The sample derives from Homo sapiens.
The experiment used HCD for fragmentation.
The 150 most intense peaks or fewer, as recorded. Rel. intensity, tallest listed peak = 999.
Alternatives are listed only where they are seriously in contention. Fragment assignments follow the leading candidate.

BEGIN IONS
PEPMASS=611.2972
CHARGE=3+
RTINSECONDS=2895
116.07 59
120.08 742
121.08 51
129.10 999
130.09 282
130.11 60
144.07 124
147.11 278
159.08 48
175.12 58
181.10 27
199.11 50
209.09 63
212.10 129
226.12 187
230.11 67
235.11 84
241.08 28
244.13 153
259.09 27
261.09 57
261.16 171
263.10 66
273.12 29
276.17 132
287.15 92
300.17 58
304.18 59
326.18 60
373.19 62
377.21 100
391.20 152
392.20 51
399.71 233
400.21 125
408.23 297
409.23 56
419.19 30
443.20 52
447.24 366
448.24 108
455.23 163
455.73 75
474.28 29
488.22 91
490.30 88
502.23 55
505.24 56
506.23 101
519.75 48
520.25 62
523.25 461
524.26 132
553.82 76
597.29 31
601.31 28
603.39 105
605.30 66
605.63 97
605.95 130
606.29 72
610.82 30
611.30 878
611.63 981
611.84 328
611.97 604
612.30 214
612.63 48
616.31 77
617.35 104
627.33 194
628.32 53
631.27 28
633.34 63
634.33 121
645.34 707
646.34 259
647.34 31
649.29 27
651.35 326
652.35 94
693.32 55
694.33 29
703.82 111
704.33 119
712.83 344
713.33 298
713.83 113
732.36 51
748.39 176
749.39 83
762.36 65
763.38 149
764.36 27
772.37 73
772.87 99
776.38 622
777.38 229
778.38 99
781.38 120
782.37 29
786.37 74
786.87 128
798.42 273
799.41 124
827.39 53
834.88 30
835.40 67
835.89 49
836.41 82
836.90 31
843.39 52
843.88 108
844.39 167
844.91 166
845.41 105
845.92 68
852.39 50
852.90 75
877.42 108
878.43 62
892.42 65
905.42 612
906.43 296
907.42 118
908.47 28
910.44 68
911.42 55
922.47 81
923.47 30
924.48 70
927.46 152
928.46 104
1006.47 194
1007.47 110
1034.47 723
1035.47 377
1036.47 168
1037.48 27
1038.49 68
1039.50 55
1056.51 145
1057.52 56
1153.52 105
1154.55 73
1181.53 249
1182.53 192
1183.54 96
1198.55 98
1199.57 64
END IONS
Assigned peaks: 147.11 is y1, 261.16 is y2, 408.23 is y3, 523.25 is y4, 651.35 is y5, 326.18 is y5++, 798.42 is y6, 399.71 is y6++, 927.46 is y7, 1056.51 is y8, 693.32 is y11++, 844.91 is y13++, 144.07 is b1, 447.24 is b3, 645.34 is b5, 776.38 is b6, 905.42 is b7, 1034.47 is b8, 1181.53 is b9, 712.83 is b11++, 786.37 is b12++, 843.39 is b13++, 129.10 is y1-H2O, 130.09 is y1-NH3, 244.13 is y2-NH3, 391.20 is y3-NH3, 505.24 is y4-H2O, 506.23 is y4-NH3, 633.34 is y5-H2O, 910.44 is y7-NH3, 455.23 is y7-H2O++, 1038.49 is y8-H2O, 519.75 is y8-H2O++, 836.41 is y13-NH3++, 273.12 is b2-H2O, 627.33 is b5-H2O, 703.82 is b11-H2O++, 834.88 is b13-NH3++, 116.07 is a1, 617.35 is a5, 748.39 is a6, 877.42 is a7, 1006.47 is a8, 605.63 is precursor-NH3+++, 611.30 is precursor+++, 181.10 is internal PT-H2O, 199.11 is internal PT, 235.11 is internal DF-CO, 241.08 is internal EE-H2O, 259.09 is internal EE, 261.09 is internal ME, 263.10 is internal DF, 276.17 is internal FK, 304.18 is internal FR, 120.08 is imm(F), 121.08 is imm(F) isotope, 130.11 is y1-H2O isotope, 392.20 is y3-NH3 isotope, 400.21 is y6++ isotope, 409.23 is y3 isotope, 448.24 is b3 isotope, 455.73 is y7-H2O++ isotope, 520.25 is y8-H2O++ isotope, 524.26 is y4 isotope, 605.95 is precursor-NH3+++ isotope, 606.29 is precursor-NH3+++ 2nd isotope, 611.63 is precursor+++ isotope, 611.97 is precursor+++ 2nd isotope, 612.30 is precursor+++ 3rd isotope, 646.34 is b5 isotope, 647.34 is b5 2nd isotope, 652.35 is y5 isotope, 704.33 is b11-H2O++ isotope, 713.33 is b11++ isotope, 713.83 is b11++ 2nd isotope, 749.39 is a6 isotope, 777.38 is b6 isotope, 778.38 is b6 2nd isotope, 786.87 is b12++ isotope, 799.41 is y6 isotope, 845.41 is y13++ isotope, 878.43 is a7 isotope, 906.43 is b7 isotope, 907.42 is b7 2nd isotope, 928.46 is y7 isotope, 1007.47 is a8 isotope, 1035.47 is b8 isotope, 1036.47 is b8 2nd isotope, 1037.48 is b8 3rd isotope, 1039.50 is y8-H2O isotope, 1057.52 is y8 isotope, 1182.53 is b9 isotope, 1183.54 is b9 2nd isotope
Best match: (+42.01)-TFRPTMEEFKDFNK
How sure: 0.99
Alternatives: -
Formula: C83H122N20O25S
Precursor error: +4.7 ppm
Bond coverage: 11 of 13
Neutral mass: 1830.870 Da
Residues the ladder does not order: F2-R3, P4-T5